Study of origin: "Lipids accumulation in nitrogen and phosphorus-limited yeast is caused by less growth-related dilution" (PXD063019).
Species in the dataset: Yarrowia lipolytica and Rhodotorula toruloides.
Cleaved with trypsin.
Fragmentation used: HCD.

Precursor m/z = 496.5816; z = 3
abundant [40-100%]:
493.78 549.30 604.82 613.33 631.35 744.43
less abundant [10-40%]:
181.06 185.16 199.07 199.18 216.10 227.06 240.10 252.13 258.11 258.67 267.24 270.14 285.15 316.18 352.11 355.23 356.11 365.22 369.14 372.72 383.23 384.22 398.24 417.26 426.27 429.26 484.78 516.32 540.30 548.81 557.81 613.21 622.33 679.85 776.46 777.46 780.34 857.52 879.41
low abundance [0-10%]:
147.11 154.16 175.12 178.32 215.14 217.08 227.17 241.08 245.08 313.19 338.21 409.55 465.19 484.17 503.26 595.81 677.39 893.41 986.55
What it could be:
* EDEQELIDVNRK (prob. 0.99)
Modifications: none
Elemental formula: C61H102N18O25
Monoisotopic mass: 1486.7264 Da
Matched intensity: 58%
Bonds covered: 10 of 11
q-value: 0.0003
Protein match: BY PROTMAP: gi|472588021|gb|EMS25517.1| NAD dependent oxidoreductase [Rhodosporidium toruloides NP11] gi|647401475|emb|CDR47738.1| RHTO0S15e01354g1_1 [Rhodosporidium toruloides] (FGENESH: predicted gene_7.478, A0A0K3CHW3)
Taxon: Rhodotorula toruloides
Interpreted peaks: 147.11 (y1), 417.26 (y3), 516.32 (y4), 258.67 (y4²⁺), 631.35 (y5), 316.18 (y5²⁺), 744.43 (y6), 372.72 (y6²⁺), 857.52 (y7), 429.26 (y7²⁺), 986.55 (y8), 493.78 (y8²⁺), 557.81 (y9²⁺), 622.33 (y10²⁺), 679.85 (y11²⁺), 245.08 (b2), 484.78 (y8-H2O²⁺), 548.81 (y9-H2O²⁺), 549.30 (y9-NH3²⁺), 227.06 (b2-H2O), 356.11 (b3-H2O), 484.17 (b4-H2O), 613.21 (b5-H2O), 217.08 (a2), 199.18 (internal LI-CO), 227.17 (internal LI), 240.10 (internal EQ-H2O), 258.11 (internal EQ)